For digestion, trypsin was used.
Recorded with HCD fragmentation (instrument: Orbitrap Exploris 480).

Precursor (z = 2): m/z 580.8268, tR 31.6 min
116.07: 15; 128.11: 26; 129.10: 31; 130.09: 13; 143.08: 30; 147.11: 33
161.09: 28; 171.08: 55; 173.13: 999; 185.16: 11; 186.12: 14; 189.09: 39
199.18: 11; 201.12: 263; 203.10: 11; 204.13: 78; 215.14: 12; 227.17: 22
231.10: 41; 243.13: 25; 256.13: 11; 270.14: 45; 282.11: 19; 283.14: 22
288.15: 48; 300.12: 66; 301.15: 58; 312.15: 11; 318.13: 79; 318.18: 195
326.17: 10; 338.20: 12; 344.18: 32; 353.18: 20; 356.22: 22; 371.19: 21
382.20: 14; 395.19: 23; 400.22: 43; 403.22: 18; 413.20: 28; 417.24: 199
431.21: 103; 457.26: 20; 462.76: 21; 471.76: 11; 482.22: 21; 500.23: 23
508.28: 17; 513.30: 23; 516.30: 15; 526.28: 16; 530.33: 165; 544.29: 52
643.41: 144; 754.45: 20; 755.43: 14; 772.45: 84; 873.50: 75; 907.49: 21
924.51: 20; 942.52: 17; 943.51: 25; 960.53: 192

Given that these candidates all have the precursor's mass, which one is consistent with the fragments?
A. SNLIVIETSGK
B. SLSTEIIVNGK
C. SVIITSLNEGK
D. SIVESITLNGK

Selected: B, SLSTEIIVNGK. Totals of matched b and y ions: 2 for A, 11 for B, 2 for C and 5 for D.

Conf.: 99%
Peaks accounted for:
147.11,y1
204.13,y2
318.18,y3
417.24,y4
530.33,y5
643.41,y6
772.45,y7
873.50,y8
960.53,y9
201.12,b2
288.15,b3
129.10,y1-H2O
130.09,y1-NH3
186.12,y2-H2O
301.15,y3-NH3
400.22,y4-NH3
513.30,y5-NH3
754.45,y7-H2O
755.43,y7-NH3
942.52,y9-H2O
943.51,y9-NH3
471.76,y9-H2O^2
270.14,b3-H2O
371.19,b4-H2O
500.23,b5-H2O
173.13,a2
161.09,internal ST-CO
171.08,internal ST-H2O
189.09,internal ST
199.18,internal II-CO
203.10,internal TE-CO
215.14,internal EI-CO
227.17,internal II
231.10,internal TE
243.13,internal EI
300.12,internal STE-H2O
318.13,internal STE
326.17,internal TEI-H2O
338.20,internal EII-H2O
344.18,internal TEI
356.22,internal EII
431.21,internal LSTE
457.26,internal TEII